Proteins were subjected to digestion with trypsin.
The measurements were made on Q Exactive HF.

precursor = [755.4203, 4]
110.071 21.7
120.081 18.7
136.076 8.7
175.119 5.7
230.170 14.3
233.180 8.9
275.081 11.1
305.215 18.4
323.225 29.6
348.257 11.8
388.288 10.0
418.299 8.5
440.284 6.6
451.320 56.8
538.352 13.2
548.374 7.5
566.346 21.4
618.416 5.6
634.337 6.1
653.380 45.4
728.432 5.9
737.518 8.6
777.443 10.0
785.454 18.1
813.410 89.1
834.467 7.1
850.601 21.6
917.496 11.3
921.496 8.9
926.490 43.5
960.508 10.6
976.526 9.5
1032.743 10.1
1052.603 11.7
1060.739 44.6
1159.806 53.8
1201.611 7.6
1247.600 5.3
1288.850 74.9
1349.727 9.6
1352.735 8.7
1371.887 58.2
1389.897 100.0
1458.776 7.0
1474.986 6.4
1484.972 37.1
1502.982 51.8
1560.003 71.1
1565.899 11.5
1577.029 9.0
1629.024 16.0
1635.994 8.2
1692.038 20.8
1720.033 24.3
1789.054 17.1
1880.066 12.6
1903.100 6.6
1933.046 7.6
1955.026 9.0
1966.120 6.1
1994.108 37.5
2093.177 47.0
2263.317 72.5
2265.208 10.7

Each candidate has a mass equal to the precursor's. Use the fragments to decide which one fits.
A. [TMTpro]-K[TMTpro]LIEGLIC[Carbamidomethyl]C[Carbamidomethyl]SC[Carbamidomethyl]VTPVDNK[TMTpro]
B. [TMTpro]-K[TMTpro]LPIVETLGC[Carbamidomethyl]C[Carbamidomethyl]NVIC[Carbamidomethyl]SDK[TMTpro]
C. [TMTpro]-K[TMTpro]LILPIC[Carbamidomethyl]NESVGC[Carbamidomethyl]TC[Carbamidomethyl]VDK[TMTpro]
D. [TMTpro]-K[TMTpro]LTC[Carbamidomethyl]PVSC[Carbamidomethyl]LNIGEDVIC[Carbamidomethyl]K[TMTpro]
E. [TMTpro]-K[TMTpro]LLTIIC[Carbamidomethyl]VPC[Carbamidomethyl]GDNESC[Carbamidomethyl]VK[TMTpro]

Chosen: B ([TMTpro]-K[TMTpro]LPIVETLGC[Carbamidomethyl]C[Carbamidomethyl]NVIC[Carbamidomethyl]SDK[TMTpro]). In terms of matched b and y ions, the counts are 3 for A, 17 for B, 6 for C, 4 for D and 5 for E.

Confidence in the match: firm, 99%
Ions assigned: 1389.90 b7; 813.41 y4; 1288.85 b6; 1560.00 b9; 1371.89 b7-H2O; 451.32 y1; 1159.81 b5; 1502.98 b8; 2093.18 b13; 653.38 y3; 1060.74 b4; 926.49 y5; 1994.11 b12; 1484.97 b8-H2O; 1720.03 b10; 850.60 b2; 566.35 y2; 1692.04 a10; 305.22 whole tag; 1880.07 b11; 275.08 internal C[Carbamidomethyl]N; 1032.74 a4; 737.52 b1; 1474.99 a8; 1966.12 a12